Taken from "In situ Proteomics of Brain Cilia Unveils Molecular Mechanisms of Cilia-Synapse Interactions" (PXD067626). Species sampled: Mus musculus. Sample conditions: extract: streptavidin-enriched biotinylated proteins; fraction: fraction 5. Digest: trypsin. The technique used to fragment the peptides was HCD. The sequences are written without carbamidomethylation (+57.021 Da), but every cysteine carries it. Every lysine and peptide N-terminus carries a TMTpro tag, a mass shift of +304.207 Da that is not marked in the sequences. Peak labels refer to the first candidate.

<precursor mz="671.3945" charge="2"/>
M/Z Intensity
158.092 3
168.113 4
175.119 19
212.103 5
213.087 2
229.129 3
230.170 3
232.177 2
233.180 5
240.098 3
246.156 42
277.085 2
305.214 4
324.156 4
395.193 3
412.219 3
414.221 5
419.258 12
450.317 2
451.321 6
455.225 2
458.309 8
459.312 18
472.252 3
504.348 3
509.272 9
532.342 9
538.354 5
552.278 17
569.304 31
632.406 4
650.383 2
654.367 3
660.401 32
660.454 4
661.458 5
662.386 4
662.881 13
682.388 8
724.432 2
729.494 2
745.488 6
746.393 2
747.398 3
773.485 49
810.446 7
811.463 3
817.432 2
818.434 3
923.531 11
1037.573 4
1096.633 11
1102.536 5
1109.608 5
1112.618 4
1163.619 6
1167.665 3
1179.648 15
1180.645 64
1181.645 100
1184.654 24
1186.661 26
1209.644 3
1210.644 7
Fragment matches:
mz,ion
175.119,y1 +R
246.156,y2 +A
472.252,y4 +PE
569.304,y5 +P
682.388,y6 +L
810.446,y7 +Q
923.531,y8 +L
419.258,b1 +N
532.342,b2 +L
660.401,b3 +Q
773.485,b4 +L
1096.633,b7 +PPE
1167.665,b8 +A
158.092,y1-NH3
229.129,y2-NH3
455.225,y4-NH3
552.278,y5-NH3
504.348,a2
632.406,a3
745.488,a4
662.386,precursor-H2O^2
662.881,precursor-NH3^2
324.156,internal PPE
395.193,internal PPEA
305.214,tag ion
Best candidate: NLQLPPEAR - confident, 99%
PTMs: only the fixed ones; Molecular formula: C53[13C]7H101N15[15N]2O17; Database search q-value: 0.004; Species: Mus musculus; Observed mass: 1340.774 Da; Termini: one end was not made by the enzyme